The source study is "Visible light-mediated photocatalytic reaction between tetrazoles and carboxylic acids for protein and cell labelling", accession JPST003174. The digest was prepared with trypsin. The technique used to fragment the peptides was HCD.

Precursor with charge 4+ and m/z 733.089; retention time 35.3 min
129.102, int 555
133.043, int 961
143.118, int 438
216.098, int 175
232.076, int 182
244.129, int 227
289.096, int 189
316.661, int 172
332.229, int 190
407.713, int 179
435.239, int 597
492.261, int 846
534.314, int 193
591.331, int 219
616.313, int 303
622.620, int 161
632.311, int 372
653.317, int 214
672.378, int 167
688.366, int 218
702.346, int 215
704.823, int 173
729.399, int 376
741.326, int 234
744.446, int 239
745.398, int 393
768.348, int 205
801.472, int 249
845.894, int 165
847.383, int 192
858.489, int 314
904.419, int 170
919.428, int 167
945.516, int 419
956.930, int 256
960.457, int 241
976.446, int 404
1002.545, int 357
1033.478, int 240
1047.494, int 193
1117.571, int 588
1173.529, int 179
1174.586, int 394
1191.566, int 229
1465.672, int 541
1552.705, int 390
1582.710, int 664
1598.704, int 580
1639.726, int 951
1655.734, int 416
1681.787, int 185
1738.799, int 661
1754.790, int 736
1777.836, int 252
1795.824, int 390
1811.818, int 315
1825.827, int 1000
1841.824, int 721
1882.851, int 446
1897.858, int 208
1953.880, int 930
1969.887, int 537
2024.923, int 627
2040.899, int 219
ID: (+57.02)-IKDAM(+15.99)IC(+57.02)AGASGVSSC(+57.02)MGDSGGPLVC(+57.02)KK
Estimated confidence: outside chance
Lower-ranked matches: IK(+57.02)DAM(+15.99)IC(+57.02)AGASGVSSC(+57.02)MGDSGGPLVC(+57.02)KK, outside chance; IKDAM(+15.99)IC(+57.02)AGASGVSSC(+57.02)MGDSGGPLVC(+57.02)K(+57.02)K, outside chance; IKD(+57.02)AM(+15.99)IC(+57.02)AGASGVSSC(+57.02)MGDSGGPLVC(+57.02)KK, outside chance
Positional isomers that this scan does not fully resolve.
Neutral mass: 2928.327 Da
Annotated peaks (first sequence):
435.24 y3
534.31 y4
744.45 y6
801.47 y7
858.49 y8
945.52 y9
1117.57 y11
704.82 y13(2+)
1582.71 y15
1681.79 y16
1738.80 y17
1825.83 y18
1953.88 y20
2024.92 y21
632.31 b5
316.66 b5(2+)
745.40 b6
976.45 b8
1033.48 b9
1191.57 b11
129.10 y1-H2O
904.42 y18-H2O(2+)
1173.53 b11-H2O
143.12 a1
216.10 int GAS
244.13 int SGV
289.10 int C(+57.02)AG
133.04 Imm-C(cam)